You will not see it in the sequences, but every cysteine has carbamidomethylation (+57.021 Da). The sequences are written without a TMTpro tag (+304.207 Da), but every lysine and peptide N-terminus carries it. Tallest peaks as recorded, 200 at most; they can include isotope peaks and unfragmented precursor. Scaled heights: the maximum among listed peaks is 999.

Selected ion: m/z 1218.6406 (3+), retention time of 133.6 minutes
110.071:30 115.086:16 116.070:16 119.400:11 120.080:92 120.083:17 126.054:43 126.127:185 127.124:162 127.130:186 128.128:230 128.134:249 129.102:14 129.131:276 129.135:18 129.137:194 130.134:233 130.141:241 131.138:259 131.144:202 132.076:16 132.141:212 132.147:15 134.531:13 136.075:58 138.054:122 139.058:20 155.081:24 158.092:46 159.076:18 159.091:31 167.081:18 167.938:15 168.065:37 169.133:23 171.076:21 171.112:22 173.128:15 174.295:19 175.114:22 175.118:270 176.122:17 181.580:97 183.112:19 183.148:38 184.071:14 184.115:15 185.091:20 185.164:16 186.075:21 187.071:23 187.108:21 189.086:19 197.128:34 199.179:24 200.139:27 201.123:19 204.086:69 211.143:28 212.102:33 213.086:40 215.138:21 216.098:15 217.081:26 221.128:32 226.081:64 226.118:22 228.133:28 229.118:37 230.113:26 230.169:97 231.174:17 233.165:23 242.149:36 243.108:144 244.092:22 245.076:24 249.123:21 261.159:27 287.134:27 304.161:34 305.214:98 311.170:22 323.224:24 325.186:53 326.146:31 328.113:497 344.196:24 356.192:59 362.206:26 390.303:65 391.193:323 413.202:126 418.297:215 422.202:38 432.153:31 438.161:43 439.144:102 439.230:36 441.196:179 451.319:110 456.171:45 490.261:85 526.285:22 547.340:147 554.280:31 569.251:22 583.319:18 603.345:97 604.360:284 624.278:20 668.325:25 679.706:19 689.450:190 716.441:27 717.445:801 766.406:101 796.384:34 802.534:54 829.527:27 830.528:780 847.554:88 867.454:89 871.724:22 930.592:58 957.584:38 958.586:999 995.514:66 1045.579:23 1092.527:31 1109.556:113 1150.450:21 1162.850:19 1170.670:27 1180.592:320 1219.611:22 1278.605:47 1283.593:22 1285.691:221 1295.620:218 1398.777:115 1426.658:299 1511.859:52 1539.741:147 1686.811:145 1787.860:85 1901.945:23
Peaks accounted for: immonium F at 120.080 | reporter at 126.127 | reporter at 127.124 | reporter at 127.130 | reporter at 128.128 | reporter at 128.134 | reporter at 129.131 | reporter at 129.135 | reporter at 129.137 | reporter at 130.134 | reporter at 130.141 | reporter at 131.138 | reporter at 131.144 | reporter at 132.141 | reporter at 132.147 | immonium Y at 136.075 | y1-NH3 at 158.092 | EG-CO internal at 159.076 | GL internal at 171.112 | y1 at 175.118 | y1 M+1 at 176.122 | PD-CO internal at 185.091 | EG internal at 187.071 | VS internal at 187.108 | SE-CO internal at 189.086 | LT-H2O internal at 197.128 | IN-CO internal at 200.139 | DL-CO internal at 201.123 | QT-H2O internal at 212.102 | PD internal at 213.086 | LT internal at 215.138 | SE internal at 217.081 | TF-CO internal at 221.128 | QP internal at 226.118 | IN internal at 228.133 | DL internal at 229.118 | QT internal at 230.113 | FI-CO internal at 233.165 | IQ internal at 242.149 | NQ internal at 243.108 | TF internal at 249.123 | FI internal at 261.159 | y2-NH3 at 287.134 | y2 at 304.161 | intact tag at 305.214 | PDD internal at 328.113 | LTF-H2O internal at 344.196 | INQ internal at 356.192 | LTF internal at 362.206 | a1 at 390.303 | y3 at 391.193 | b1 at 418.297 | MDAN internal at 432.153 | PDDL internal at 441.196 | QPDD internal at 456.171 | y4 at 490.261 | b2 at 547.340 | PDDLI internal at 554.280 | y5 at 603.345 | b3 at 604.360 | PDDLIN internal at 668.325 | a4 at 689.450 | b4 at 717.445 | y6 at 766.406 | a5 at 802.534 | b5 at 830.528 | y7 at 867.454 | a6 at 930.592 | b6 at 958.586 | y8 at 995.514 | y9-NH3 at 1092.527 | y9 at 1109.556 | b8 at 1170.670 | y10 at 1180.592 | b9 at 1285.691 | y11 at 1295.620 | b10 at 1398.777 | y12 at 1426.658 | b11 at 1511.859 | y13 at 1539.741 | y14 at 1686.811 | y15 at 1787.860
Peptide matches: {"LEGLIQPDDLINQLTFIMDANQTYLVSER": "99%"}
Mods: only the fixed ones; Chemical formula: C156[13C]7H262N38[15N]2O52S; Mass error: +0.5 ppm; Share of listed intensity explained: 83%; Bond coverage: 25 of 28; Protein's organism: Mus musculus; Observed mass: 3652.900 Da; Residues whose order the peaks leave open: P7-D8, N12-L14

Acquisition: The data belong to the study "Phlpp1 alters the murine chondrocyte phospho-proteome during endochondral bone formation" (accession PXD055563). Sample species: Mus musculus. Cleavage enzyme: trypsin. The data come from Orbitrap Fusion Lumos.